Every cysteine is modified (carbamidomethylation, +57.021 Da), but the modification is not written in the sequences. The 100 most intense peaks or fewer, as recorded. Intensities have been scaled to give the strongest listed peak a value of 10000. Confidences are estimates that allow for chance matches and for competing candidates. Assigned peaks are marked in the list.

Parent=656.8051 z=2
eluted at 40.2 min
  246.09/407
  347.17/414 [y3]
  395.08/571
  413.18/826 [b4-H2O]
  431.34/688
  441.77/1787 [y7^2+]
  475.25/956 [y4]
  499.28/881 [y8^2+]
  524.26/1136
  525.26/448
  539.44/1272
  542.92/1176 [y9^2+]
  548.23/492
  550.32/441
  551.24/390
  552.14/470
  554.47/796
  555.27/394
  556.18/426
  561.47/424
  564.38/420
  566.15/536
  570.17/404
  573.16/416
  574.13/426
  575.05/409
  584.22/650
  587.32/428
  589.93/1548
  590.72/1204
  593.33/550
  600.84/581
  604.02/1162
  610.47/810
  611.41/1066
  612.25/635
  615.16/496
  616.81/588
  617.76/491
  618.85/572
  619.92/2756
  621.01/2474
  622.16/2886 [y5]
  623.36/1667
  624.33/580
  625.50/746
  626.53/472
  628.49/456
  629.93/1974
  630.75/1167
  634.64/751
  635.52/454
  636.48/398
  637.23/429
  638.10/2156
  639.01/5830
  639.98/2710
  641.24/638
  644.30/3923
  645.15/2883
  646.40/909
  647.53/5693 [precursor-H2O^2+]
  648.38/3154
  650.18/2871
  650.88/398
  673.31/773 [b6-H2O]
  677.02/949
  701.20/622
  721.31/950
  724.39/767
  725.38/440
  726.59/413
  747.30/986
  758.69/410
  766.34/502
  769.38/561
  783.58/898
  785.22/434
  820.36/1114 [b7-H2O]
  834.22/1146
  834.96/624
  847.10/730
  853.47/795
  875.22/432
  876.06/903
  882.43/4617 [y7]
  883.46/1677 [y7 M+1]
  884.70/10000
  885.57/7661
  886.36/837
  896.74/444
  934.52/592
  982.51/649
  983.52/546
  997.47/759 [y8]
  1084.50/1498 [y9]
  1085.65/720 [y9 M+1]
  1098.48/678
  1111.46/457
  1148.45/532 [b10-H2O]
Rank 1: EVSDPYFQEAK - confident, 99%
Mods: none
Monoisotopic mass: 1311.5983 Da
Mass error: -2.0 ppm
Order taken from the database: E1-V2, P5-Y6, E9-K11

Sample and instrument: Peptides were produced with trypsin as the protease. Fragmented using CID. Fragments were measured at unit resolution, so match them within 0.5 m/z.